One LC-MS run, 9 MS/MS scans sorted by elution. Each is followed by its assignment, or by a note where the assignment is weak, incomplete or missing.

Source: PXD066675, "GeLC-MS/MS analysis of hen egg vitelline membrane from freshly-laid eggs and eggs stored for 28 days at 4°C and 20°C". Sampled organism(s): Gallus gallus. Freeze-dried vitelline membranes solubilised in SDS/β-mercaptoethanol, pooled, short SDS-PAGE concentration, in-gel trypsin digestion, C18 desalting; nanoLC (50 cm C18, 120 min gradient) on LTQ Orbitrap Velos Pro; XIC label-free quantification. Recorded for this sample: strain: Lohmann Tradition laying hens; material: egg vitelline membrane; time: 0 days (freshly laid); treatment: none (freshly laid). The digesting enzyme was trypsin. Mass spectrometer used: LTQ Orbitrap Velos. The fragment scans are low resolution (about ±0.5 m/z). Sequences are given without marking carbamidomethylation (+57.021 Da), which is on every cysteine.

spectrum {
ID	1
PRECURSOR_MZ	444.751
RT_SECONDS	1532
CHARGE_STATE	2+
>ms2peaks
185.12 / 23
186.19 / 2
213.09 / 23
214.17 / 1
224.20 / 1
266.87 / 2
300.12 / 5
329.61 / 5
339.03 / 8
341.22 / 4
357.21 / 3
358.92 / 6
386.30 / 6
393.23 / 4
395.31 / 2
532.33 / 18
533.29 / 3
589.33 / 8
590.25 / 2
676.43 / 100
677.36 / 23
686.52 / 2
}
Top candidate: VISGPPYR
Match probability: 80%
Ions assigned: 185.12: a2; 213.09: b2; 266.87: y4^2; 300.12: b3; 357.21: b4; 386.30: y7-H2O^2; 395.31: y7^2; 532.33: y4; 589.33: y5; 590.25: y5 M+1; 676.43: y6; 677.36: y6 M+1

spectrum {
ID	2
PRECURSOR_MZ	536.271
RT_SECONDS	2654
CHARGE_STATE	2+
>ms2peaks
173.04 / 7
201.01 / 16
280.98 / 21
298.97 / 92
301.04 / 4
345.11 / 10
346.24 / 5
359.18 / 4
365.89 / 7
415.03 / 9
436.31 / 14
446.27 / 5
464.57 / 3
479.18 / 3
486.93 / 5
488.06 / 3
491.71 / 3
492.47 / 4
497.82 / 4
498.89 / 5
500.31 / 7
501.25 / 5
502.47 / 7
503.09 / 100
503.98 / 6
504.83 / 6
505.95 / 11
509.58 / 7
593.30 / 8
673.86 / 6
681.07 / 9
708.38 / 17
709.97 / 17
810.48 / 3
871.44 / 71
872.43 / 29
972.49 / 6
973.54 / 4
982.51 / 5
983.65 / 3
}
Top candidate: VTYDFTTPK
Match probability: 99%
Molecular formula: C50H74N10O16 | Explained intensity: 36% | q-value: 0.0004 | From protein: Apolipoprotein B (APOB, A0A8V0XV56) | Order not fixed by the main ion series: T7-K9
Ions assigned: 173.04: a2; 201.01: b2; 345.11: y3; 436.31: y7^2; 446.27: y4; 479.18: b4; 486.93: y8^2; 593.30: y5; 708.38: y6; 810.48: b7-H2O; 871.44: y7; 872.43: y7 M+1; 972.49: y8; 973.54: y8 M+1

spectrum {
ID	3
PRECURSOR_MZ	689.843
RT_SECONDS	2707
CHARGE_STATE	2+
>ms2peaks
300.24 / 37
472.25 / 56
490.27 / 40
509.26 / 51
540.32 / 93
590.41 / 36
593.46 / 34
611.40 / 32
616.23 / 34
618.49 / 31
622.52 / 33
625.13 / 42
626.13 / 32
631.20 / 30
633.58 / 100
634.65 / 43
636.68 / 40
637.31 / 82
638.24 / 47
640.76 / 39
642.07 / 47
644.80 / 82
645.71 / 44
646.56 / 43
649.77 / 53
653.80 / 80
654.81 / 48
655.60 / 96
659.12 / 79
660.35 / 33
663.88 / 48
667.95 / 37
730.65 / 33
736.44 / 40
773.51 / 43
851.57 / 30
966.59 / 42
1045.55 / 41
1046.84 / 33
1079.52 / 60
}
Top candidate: IWLDDVKCSSR
Match probability: 99%
Molecular formula: C59H95N17O19S | Explained intensity: 27% | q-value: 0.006 | Order not fixed by the main ion series: C8-R11
Ions assigned: 300.24: b2; 509.26: y4; 540.32: y9^2; 633.58: y10^2; 637.31: y5; 736.44: y6; 851.57: y7; 966.59: y8; 1079.52: y9

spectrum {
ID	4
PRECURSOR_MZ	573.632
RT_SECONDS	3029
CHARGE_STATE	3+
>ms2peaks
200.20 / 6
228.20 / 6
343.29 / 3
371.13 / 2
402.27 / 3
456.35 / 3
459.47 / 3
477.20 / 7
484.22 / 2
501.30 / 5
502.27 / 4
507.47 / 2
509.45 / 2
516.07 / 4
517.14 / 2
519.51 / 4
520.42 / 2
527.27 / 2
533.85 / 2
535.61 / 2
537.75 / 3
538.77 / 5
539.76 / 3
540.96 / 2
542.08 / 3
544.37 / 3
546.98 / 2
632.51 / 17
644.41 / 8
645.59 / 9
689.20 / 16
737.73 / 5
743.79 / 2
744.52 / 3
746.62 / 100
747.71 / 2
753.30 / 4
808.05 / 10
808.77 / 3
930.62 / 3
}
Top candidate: NLDIERPTYTNLNR
Match probability: 90%
Molecular formula: C73H119N23O25 | Explained intensity: 57% | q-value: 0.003 | Order not fixed by the main ion series: N1-L2, E5-N11, L12-R14
Ions assigned: 200.20: a2; 228.20: b2; 343.29: b3; 402.27: y3; 456.35: b4; 632.51: y10^2; 689.20: y11^2; 746.62: y12^2

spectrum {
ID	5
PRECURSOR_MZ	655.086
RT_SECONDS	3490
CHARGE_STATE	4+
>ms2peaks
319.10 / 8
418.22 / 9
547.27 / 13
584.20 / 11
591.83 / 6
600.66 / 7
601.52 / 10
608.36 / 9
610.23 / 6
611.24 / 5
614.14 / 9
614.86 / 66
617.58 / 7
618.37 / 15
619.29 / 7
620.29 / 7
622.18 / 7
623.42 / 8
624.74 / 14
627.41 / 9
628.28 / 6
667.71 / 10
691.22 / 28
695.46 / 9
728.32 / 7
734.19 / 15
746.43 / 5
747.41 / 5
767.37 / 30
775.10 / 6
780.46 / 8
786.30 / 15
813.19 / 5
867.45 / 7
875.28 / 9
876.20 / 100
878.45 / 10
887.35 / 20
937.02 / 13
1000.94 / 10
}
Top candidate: ELKIVEGECGLTGKEEVQAEVGSR
Match probability: 90%
Molecular formula: C109H185N31O41S | Explained intensity: 53% | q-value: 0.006 | From protein: Polymeric immunoglobulin receptor (PIGR, A0A8V1ACV0) | Order not fixed by the main ion series: E1-C9, G10-L11, T12-E16, S23-R24
Ions assigned: 319.10: y3; 418.22: y4; 547.27: y5; 614.86: b11^2; 618.37: y6; 619.29: y6 M+1; 624.74: b17^3; 667.71: b18^3; 691.22: b19^3; 695.46: y13^2 or b6-NH3; 728.32: y7-H2O; 734.19: b20^3; 746.43: y7; 767.37: b21^3; 780.46: y15^2; 786.30: b22^3; 887.35: b16^2; 1000.94: b18^2

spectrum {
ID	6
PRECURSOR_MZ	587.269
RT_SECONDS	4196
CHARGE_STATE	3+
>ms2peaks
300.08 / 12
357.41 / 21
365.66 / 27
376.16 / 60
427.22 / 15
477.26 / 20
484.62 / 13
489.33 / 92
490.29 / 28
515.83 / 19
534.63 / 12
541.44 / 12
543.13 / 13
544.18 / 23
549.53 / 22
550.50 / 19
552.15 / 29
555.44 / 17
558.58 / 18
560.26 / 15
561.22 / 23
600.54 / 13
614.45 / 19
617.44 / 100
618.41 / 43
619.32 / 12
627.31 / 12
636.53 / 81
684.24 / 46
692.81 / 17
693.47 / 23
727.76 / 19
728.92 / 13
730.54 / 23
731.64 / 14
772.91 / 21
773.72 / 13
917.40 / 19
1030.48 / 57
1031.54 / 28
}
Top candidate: not identified

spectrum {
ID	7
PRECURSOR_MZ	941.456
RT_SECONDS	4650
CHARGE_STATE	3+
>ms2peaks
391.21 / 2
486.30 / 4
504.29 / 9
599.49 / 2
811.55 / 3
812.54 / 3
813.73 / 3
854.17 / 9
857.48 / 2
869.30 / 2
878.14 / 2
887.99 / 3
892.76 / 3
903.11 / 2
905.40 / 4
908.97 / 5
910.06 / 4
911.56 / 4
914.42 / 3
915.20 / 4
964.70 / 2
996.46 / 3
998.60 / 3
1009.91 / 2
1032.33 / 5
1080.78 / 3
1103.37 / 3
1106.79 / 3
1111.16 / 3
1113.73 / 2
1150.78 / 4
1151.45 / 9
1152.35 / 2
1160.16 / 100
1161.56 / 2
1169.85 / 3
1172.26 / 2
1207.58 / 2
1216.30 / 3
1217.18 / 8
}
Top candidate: FDKLPGFGDSIEAQCGTSVNVHSSLR via the M+1 peak
Match probability: 55%
Close rivals: FDKLPGFGDSIEAQCGTSVDVHSSLR (confidence 35%)
More than one peptide fits the precursor and some of the fragments.
Ions assigned, assuming the first: 391.21: b3; 486.30: b4-H2O; 504.29: b4; 599.49: y5; 812.54: y7; 854.17: y24^3; 911.56: y8; 998.60: y9; 1111.16: y21^2; 1151.45: y22-NH3^2; 1216.30: y23^2

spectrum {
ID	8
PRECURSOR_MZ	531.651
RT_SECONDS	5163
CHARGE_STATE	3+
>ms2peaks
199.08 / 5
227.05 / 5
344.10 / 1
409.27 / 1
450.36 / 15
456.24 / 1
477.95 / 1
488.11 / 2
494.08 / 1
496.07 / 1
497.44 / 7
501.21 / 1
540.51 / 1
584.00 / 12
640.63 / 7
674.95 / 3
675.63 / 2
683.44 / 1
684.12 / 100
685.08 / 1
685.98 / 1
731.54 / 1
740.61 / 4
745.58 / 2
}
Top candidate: LLSISNTLHLVSPAK
Match probability: 90%
Molecular formula: C72H125N19O21 | Explained intensity: 85% | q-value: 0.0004 | From protein: Apolipoprotein B (APOB, A0A8V0XV56) | Order not fixed by the main ion series: S5-K15
Ions assigned: 199.08: a2; 227.05: b2; 450.36: y13-H2O^3; 584.00: y11^2; 640.63: y12^2; 674.95: y13-H2O^2; 684.12: y13^2; 740.61: y14^2

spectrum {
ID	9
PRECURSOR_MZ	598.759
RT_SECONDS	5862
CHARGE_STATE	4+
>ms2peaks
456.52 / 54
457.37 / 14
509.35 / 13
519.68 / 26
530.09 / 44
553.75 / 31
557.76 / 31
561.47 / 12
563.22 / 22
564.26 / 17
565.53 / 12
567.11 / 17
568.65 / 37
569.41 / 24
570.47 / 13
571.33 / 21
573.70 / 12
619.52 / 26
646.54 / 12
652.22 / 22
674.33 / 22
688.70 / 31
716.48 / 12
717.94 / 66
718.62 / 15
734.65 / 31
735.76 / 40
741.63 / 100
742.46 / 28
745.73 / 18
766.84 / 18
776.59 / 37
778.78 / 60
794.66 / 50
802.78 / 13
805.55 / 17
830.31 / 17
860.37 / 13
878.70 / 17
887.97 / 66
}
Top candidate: not identified